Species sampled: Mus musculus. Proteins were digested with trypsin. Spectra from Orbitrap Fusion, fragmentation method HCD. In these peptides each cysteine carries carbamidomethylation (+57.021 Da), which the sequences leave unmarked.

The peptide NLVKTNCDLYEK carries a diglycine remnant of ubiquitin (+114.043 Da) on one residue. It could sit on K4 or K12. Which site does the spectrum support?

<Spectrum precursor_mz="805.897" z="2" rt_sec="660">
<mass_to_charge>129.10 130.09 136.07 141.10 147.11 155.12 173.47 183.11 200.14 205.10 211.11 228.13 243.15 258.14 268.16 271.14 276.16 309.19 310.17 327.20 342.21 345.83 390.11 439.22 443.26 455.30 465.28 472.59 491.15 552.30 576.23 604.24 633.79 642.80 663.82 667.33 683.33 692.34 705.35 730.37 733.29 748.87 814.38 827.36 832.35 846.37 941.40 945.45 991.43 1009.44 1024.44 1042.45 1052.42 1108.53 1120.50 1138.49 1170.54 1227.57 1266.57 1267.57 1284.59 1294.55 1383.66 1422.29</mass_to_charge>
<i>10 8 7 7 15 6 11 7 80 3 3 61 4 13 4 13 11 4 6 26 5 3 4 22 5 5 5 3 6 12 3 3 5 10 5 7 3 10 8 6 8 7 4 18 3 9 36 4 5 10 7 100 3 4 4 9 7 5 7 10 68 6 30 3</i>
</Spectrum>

K4 carries the modification: NLVK(gg)TNCDLYEK. Compatible with y3 at 439.22, y6 at 827.36 and y8 at 1042.45: K4. Not compatible: K12.

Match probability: 0.99
Ion assignments:
- y1-H2O, 129.10
- y1-NH3, 130.09
- imm Y, 136.07
- y1, 147.11
- a2, 200.14
- b2-NH3, 211.11
- b2, 228.13
- y2-H2O, 258.14
- y2, 276.16
- b3-H2O, 309.19
- b3-NH3, 310.17
- b3, 327.20
- VK(gg) internal, 342.21
- NCD internal, 390.11
- y3, 439.22
- VK(gg)T internal, 443.26
- LVK(gg) internal, 455.30
- TNCD internal, 491.15
- y4, 552.30
- y9-H2O^2, 633.79
- y9^2, 642.80
- y5, 667.33
- y10-H2O^2, 683.33
- y10^2, 692.34
- y11^2, 748.87
- y6, 827.36
- y7, 941.40
- y8-H2O, 1024.44
- y8, 1042.45
- y9-H2O, 1266.57
- y9-NH3, 1267.57
- y9, 1284.59
- y10, 1383.66